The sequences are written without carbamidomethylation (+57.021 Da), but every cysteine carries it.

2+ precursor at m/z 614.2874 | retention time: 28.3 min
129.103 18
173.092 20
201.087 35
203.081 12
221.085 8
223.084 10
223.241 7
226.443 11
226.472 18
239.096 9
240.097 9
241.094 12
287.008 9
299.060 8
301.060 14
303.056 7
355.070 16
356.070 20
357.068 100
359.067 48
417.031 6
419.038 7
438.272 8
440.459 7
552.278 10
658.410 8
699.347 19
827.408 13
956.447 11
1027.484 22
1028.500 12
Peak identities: 552.278 -> y4; 699.347 -> y5; 827.408 -> y6; 956.447 -> y7; 1027.484 -> y8; 201.087 -> b2; 173.092 -> a2
Candidate: AEAEQFTEFR
Match probability: 99%
Modified residues: none
Calculated mass: 1226.5568 Da
Share of listed intensity explained: 25%
Bond coverage: 5 of 9
Neutral mass: 1226.560 Da
Residues the ladder does not order: A1-E2, T7-R10

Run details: The sample: organism: Mycobacterium smegmatis; material: cell lysate immunoprecipitate; treatment: anti-FLAG pull-down; time: 12 h growth. Enzyme: trypsin. Mass spectrometer orbitrap, fragmentation HCD.